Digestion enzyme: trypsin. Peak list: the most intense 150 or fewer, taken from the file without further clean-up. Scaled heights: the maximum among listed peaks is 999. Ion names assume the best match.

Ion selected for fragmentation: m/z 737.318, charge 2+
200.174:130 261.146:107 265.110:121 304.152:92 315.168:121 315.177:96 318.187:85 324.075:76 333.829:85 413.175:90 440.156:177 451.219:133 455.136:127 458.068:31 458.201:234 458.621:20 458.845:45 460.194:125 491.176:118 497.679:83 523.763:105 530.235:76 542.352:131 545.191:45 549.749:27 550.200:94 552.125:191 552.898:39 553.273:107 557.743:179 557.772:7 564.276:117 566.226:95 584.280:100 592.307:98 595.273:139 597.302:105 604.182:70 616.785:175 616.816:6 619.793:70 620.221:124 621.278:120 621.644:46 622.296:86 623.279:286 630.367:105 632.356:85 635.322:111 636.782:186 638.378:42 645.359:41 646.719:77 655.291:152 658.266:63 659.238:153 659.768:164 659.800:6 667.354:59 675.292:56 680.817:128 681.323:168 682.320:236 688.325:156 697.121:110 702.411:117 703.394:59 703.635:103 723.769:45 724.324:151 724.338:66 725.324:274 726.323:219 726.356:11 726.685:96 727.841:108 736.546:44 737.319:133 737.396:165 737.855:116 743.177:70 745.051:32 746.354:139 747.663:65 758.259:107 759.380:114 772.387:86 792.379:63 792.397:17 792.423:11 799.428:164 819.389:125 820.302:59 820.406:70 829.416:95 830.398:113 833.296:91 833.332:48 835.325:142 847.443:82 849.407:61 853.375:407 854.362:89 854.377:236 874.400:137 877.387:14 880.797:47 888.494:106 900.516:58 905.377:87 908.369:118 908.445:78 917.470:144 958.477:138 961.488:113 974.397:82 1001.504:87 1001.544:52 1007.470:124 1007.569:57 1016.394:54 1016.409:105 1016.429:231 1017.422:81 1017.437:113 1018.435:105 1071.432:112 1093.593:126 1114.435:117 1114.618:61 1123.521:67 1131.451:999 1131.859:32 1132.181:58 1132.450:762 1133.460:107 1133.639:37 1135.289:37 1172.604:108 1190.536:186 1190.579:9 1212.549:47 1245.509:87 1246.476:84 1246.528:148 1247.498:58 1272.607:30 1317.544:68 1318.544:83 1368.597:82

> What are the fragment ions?
ion	m/z
a(2)	315.18
b(3)	458.20
y(9)^2	566.23
b(4)	621.28
y(5)	623.28
y(6)	724.32
precursor^2	737.32
b(6)-H2O	833.33
y(7)	853.38
y(7) iso1	854.38
b(7)	908.37
y(8)	1016.43
y(8) iso1	1017.44
y(8) iso2	1018.44
y(9)-NH3	1114.44
y(9)	1131.45
y(9) iso1	1132.45
y(9) iso2	1133.46
y(10)	1317.54
y(10) iso1	1318.54

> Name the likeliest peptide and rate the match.
[Carbamidomethyl]-VWDYETGDFER (85%)

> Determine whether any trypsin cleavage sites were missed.
No site was missed.

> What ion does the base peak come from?
Assignment for m/z 1131.451: y(9), i.e. the last 9 residues (DYETGDFER), charge 1+.

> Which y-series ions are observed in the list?
y5, y6, y7, y8, y9 and y10.